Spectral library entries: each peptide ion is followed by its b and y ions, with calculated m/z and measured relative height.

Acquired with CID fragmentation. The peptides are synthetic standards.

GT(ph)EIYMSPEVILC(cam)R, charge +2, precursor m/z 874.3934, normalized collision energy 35
335.1496; 5 <y2> / 368.0854; 3 <b3> /
448.2337; 22 <y3> / 481.1694; 7 <b4> /
561.3177; 23 <y4> / 634.3123; 7 <y10 2+> /
644.2327; 2 <b5> / 660.3862; 11 <y5> /
690.8544; 3 <y11 2+> / 755.3756; 5 <y12 2+> /
775.2732; 8 <b6> / 789.4287; 8 <y6> /
845.8826; 22 <y13 2+> / 862.3052; 14 <b7> /
886.4815; 92 <y7> / 973.5135; 100 <y8> /
1104.5540; 30 <y9> / 1187.4690; 4 <b10> /
1267.6173; 43 <y10> / 1300.5531; 6 <b11> /
1380.7014; 3 <y11> / 1413.6372; 3 <b12> /
1573.6678; 4 <b13>

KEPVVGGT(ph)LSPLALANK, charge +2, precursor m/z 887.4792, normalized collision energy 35
258.1448; 5 <b2> / 261.1557; 3 <y2> /
332.1928; 17 <y3> / 355.1976; 1 <b3> /
407.2451; 4 <y8 2+> / 445.2769; 15 <y4> /
454.2660; 19 <b4> / 463.7871; 2 <y9 2+> /
481.2414; 2 <b9 2+> / 516.3140; 13 <y5> /
524.7574; 2 <b10 2+> / 553.3344; 28 <b5> /
554.2941; 6 <y10 2+> / 573.2838; 2 <b11 2+> /
582.8049; 2 <y11 2+> / 610.3559; 10 <b6> /
629.3981; 10 <y6> / 629.8258; 2 <b12 2+> /
660.8498; 8 <y13 2+> / 665.3444; 3 <b13 2+> /
667.3774; 9 <b7> / 710.3840; 82 <y14 2+> /
721.8864; 5 <b14 2+> / 726.4509; 54 <y7> /
757.4049; 6 <b15 2+> / 758.9104; 100 <y15 2+> /
813.4828; 49 <y8> / 814.4264; 19 <b16 2+> /
823.4316; 16 <y16 2+> / 848.3914; 2 <b8> /
926.5670; 40 <y9> / 961.4754; 10 <b9> /
1048.5074; 15 <b10> / 1107.5809; 4 <y10> /
1145.5602; 11 <b11> / 1164.6024; 7 <y11> /
1221.6239; 45 <y12> / 1258.6443; 11 <b12> /
1320.6923; 34 <y13> / 1329.6814; 9 <b13> /
1419.7607; 6 <y14> / 1442.7655; 15 <b14> /
1513.8026; 9 <b15> / 1516.8135; 9 <y15> /
1627.8455; 4 <b16>

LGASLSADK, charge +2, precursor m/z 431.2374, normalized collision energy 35
147.1128; 4 <y1> / 171.1128; 49 <b2> /
242.1499; 19 <b3> / 262.1397; 5 <y2> /
329.1819; 11 <b4> / 333.1768; 9 <y3> /
346.1847; 6 <y7 2+> / 420.2089; 47 <y4> /
442.2660; 8 <b5> / 529.2980; 2 <b6> /
533.2930; 37 <y5> / 600.3351; 1 <b7> /
620.3250; 71 <y6> / 691.3621; 100 <y7> /
715.3621; 8 <b8> / 748.3835; 95 <y8>

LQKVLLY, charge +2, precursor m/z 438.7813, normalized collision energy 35
182.0812; 74 <y1> / 242.1499; 36 <b2> /
291.7023; 3 <b5 2+> / 295.1652; 25 <y2> /
348.2444; 18 <b6 2+> / 370.2449; 5 <b3> /
382.2393; 11 <y6 2+> / 408.2493; 7 <y3> /
469.3133; 7 <b4> / 507.3177; 5 <y4> /
582.3973; 25 <b5> / 635.4127; 94 <y5> /
695.4814; 100 <b6> / 763.4713; 26 <y6>

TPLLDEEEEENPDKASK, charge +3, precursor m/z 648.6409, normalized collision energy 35
199.1077; 7 <b2> / 217.1421; 2 <y4 2+> /
234.1448; 4 <y2> / 305.1819; 3 <y3> /
312.1918; 16 <b3> / 323.1819; 5 <y6 2+> /
380.2034; 7 <y7 2+> / 425.2758; 10 <b4> /
433.2769; 13 <y4> / 444.7247; 6 <y8 2+> /
509.2460; 7 <y9 2+> / 540.3028; 7 <b5> /
548.3038; 5 <y5> / 573.7673; 11 <y10 2+> /
638.2886; 7 <y11 2+> / 669.3454; 3 <b6> /
702.8099; 12 <y12 2+> / 759.3995; 10 <y7> /
760.3234; 90 <y13 2+> / 798.3880; 8 <b7> /
816.8654; 98 <y14 2+> / 855.8889; 5 <b15 2+> /
873.4074; 100 <y15 2+> / 888.4421; 5 <y8> /
899.4049; 2 <b16 2+> / 921.9338; 18 <y16 2+> /
927.4305; 7 <b8> / 1017.4847; 2 <y9> /
1056.4731; 10 <b9> / 1185.5157; 6 <b10> /
1299.5587; 2 <b11> / 1511.6384; 1 <b13>

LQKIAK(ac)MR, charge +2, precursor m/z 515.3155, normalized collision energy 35
175.1190; 40 <y1> / 242.1499; 50 <b2> /
274.1547; 2 <y4 2+> / 277.6867; 3 <b5 2+> /
306.1594; 10 <y2> / 330.6967; 4 <y5 2+> /
370.2449; 21 <b3> / 394.7442; 84 <y6 2+> /
428.2597; 22 <b7 2+> / 458.7735; 25 <y7 2+> /
476.2650; 19 <y3> / 483.3289; 67 <b4> /
547.3021; 95 <y4> / 554.3661; 9 <b5> /
660.3862; 98 <y5> / 724.4716; 4 <b6> /
788.4811; 100 <y6> / 855.5121; 38 <b7>